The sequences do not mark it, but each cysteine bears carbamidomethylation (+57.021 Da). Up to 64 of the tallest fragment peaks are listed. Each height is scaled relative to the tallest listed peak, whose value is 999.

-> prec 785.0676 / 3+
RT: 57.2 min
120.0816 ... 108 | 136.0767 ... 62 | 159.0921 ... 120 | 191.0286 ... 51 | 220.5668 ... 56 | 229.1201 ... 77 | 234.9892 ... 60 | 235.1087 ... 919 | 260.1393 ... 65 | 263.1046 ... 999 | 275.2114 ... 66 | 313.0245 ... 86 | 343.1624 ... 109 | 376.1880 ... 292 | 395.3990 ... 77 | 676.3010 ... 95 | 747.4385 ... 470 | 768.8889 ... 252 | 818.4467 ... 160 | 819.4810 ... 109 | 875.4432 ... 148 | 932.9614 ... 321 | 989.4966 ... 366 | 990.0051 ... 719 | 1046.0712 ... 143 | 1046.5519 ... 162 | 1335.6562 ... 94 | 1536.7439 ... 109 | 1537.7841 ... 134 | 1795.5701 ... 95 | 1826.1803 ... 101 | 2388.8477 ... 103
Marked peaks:
275.2114	y2 +KK
747.4385	y6
1536.7439	y14
768.8889	y14^2+
875.4432	y16^2+ +NV
932.9614	y17^2+ +D
989.4966	y18^2+ +L
263.1046	b2 +DF
376.1880	b3 +I
235.1087	a2
229.1201	LD internal
343.1624	LDN internal
120.0816	Imm-F
159.0921	Imm-W
990.0051	y18^2+ isotope
Ranking: {"DFILDNVGGSTETWAPDFLKK": "highly likely"}
Molecular formula: C108H161N25O34 | Calculated mass: 2352.1638 Da | Mass error: +7.3 ppm | Bonds covered: 7 of 20 | Source protein: NAD(P)H oxidoreductase RTN4IP1, mitochondrial (RTN4IP1, Q8WWV3) | Measured neutral mass: 2352.181 Da

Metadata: The origin of the sample is Homo sapiens. For these spectra the fragmentation method was HCD.